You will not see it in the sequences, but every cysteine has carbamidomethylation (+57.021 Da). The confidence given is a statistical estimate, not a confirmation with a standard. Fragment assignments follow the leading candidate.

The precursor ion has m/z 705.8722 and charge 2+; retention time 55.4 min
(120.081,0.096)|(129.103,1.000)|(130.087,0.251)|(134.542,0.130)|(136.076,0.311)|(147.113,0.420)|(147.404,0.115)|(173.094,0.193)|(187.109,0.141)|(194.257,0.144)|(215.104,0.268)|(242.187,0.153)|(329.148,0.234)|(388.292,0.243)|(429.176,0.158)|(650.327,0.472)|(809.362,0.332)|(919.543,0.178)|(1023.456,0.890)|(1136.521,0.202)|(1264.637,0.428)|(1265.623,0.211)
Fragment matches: 129.103 -> y1-H2O | 130.087 -> y1-NH3 | 136.076 -> imm(Y) | 147.113 -> y1 | 187.109 -> a2 | 215.104 -> b2 | 242.187 -> internal LK | 329.148 -> b3 | 388.292 -> y3 | 919.543 -> y7 | 1023.456 -> b8 | 1264.637 -> b10
Plausible peptides:
#1 VDNYYRPDLKK 0.99
Modifications: none | Formula: C64H99N17O19 | Monoisotopic mass: 1409.7303 Da | Precursor error: -0.3 ppm | Explained intensity: 69% | Cleavages seen: 5 of 10 | Observed mass: 1409.730 Da | Order not shown by the fragments: V1-D2, Y5-D8, L9-K10

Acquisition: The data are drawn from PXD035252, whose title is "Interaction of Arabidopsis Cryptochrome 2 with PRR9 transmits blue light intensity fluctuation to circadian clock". Sampled organism(s): Arabidopsis thaliana. Sample details: genotype: PRR9:PRR9-GFP transgenic; material: seedlings; treatment: blue light 40 µmol m-2 s-1; time: 5 h blue light from ZT0 (ZT5); medium: MS medium with 3% sucrose; extract: GFP-Trap immunoprecipitation of PRR9-GFP, on-bead trypsin digest. Enzyme used for proteolysis: trypsin. Measured on Orbitrap Fusion Lumos (HCD).